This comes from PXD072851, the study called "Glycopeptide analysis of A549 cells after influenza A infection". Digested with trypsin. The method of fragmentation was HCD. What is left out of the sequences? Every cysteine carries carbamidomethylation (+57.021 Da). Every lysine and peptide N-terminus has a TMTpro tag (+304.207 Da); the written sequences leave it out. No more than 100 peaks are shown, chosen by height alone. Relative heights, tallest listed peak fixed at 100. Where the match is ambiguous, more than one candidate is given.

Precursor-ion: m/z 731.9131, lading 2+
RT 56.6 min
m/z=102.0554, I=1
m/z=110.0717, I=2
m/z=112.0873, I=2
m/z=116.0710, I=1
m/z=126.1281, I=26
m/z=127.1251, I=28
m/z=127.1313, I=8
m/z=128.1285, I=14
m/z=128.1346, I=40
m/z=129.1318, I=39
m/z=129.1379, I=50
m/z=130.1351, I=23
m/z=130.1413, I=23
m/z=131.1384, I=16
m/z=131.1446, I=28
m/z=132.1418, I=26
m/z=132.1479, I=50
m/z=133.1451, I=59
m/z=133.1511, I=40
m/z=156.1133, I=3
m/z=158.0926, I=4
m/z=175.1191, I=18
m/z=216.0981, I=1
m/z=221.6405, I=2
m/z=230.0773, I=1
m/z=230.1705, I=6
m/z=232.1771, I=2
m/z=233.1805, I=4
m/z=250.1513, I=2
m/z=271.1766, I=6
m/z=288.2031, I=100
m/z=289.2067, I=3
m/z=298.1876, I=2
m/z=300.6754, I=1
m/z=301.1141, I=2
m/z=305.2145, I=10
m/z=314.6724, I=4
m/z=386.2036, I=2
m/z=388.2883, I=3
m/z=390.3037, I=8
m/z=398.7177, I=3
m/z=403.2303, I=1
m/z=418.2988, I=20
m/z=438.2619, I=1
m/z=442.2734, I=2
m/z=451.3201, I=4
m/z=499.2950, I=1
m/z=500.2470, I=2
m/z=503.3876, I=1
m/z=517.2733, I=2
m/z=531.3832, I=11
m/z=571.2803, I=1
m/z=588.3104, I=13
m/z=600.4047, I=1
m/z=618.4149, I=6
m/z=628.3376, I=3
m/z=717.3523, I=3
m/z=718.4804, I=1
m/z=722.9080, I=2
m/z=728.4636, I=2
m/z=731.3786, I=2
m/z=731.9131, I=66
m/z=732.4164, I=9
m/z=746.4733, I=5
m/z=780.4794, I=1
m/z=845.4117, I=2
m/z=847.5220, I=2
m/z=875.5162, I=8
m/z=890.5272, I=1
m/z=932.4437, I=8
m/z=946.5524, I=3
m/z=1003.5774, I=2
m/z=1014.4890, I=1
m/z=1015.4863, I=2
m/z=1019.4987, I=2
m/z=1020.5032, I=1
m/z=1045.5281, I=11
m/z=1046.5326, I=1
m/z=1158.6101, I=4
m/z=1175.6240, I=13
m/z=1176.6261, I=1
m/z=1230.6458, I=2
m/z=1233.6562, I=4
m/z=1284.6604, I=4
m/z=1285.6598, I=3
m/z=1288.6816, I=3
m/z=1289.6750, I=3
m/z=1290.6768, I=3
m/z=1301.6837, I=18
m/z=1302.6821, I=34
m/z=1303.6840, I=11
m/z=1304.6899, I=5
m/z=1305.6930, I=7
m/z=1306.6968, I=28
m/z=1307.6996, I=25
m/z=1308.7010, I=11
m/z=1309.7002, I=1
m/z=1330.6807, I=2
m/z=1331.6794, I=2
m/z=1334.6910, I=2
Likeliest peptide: LLSQEAGGDLR
Reliability: 0.99
Modifications: only the fixed ones | Mass error: +0.3 ppm | Explained intensity: 78% | Cleavages seen: 10 of 10 | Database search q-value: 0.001 | From protein: Integrin alpha-3 (ITGA3, P26006) | Taxon: Homo sapiens | Specificity: one end was not made by the enzyme | Order taken from the database: none
Fragment assignments: 102.0554 imm. E, 112.0873 imm. R-NH3, 126.1281 reporter ion, 127.1251 reporter ion, 127.1313 reporter ion, 128.1285 reporter ion, 128.1346 reporter ion, 129.1318 reporter ion, 129.1379 reporter ion, 130.1351 reporter ion, 130.1413 reporter ion, 131.1384 reporter ion, 131.1446 reporter ion, 132.1418 reporter ion, 132.1479 reporter ion, 133.1451 reporter ion, 133.1511 reporter ion, 158.0926 y1-NH3, 175.1191 y1, 216.0981 int SQ, 230.0773 int GGD, 271.1766 y2-NH3, 288.2031 y2, 289.2067 y2 isotope, 301.1141 int AGGD, 305.2145 intact tag, 386.2036 y3-NH3, 390.3037 a1, 403.2303 y3, 418.2988 b1, 500.2470 y5-NH3, 503.3876 a2, 517.2733 y5, 531.3832 b2, 571.2803 y6-NH3, 588.3104 y6, 600.4047 b3-H2O, 618.4149 b3, 717.3523 y7, 718.4804 a4, 722.9080 precursor-H2O^2, 728.4636 b4-H2O, 731.9131 precursor^2, 732.4164 precursor^2 isotope, 746.4733 b4, 845.4117 y8, 847.5220 a5, 875.5162 b5, 932.4437 y9, 946.5524 b6, 1003.5774 b7, 1045.5281 y10, 1046.5326 y10 isotope, 1175.6240 b9, 1176.6261 b9 isotope